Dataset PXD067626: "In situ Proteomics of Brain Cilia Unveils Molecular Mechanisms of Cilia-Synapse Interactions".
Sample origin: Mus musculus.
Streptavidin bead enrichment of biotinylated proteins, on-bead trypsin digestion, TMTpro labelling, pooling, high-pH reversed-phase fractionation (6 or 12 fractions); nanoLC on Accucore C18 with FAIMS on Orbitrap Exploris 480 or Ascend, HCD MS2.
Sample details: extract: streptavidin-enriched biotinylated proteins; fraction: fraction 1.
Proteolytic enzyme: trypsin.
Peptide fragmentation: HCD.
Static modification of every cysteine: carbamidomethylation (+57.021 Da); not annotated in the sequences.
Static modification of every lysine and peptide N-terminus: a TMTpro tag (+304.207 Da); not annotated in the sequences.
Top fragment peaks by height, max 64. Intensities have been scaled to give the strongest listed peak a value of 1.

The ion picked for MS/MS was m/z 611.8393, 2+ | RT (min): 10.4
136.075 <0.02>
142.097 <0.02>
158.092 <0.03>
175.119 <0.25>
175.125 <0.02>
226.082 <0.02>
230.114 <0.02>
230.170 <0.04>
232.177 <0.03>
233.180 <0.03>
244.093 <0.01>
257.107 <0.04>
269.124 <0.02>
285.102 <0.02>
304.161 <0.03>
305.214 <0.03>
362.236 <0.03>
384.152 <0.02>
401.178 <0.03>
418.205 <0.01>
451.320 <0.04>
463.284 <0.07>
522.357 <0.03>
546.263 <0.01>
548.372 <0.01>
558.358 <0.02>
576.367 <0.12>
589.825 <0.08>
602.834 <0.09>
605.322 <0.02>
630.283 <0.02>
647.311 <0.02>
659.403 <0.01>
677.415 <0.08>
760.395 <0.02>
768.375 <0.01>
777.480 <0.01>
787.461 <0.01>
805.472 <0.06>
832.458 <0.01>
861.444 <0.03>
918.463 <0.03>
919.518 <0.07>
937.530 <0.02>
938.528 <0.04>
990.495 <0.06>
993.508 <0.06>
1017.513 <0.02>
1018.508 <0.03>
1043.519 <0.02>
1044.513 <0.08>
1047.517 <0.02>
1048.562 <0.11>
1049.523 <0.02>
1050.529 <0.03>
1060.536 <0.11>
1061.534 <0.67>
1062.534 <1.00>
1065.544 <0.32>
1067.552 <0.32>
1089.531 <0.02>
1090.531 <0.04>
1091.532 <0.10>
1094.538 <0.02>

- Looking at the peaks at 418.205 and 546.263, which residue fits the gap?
  A residue mass of 128.059, that of glutamine (Q), matches the observed gap of 128.058.

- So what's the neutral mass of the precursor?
  Evaluating 2 × (m/z − 1.00728) gives 1221.664 Da.

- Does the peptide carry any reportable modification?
  No, nothing to report.

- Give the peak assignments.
  - y1-17, 158.092
- y1, 175.119
- y2, 304.161
- whole tag, 305.214
- b1, 362.236
- y3-17, 401.178
- y3, 418.205
- b2, 463.284
- y4, 546.263
- a3, 548.372
- b3-18, 558.358
- b3, 576.367
- prec-18^2, 602.834
- y5-17, 630.283
- y5, 647.311
- b4-18, 659.403
- b4, 677.415
- y6, 760.395
- a5, 777.480
- b5-18, 787.461
- b5, 805.472
- y7, 861.444
- b6, 919.518
- b7, 1048.562

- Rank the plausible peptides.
  GTITQNER [confident]

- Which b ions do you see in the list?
  b1, b2, b3, b4, b5, b6 and b7.

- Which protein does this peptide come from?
  Inositol 1,4,5-trisphosphate-gated calcium channel ITPR1 (Itpr1, P11881), residues 463 to 470.

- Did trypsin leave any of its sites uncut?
  No site was missed.

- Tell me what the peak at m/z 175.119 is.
  The peak at m/z 175.119 is assigned to y1, which represents the last residue (R), charge 1+.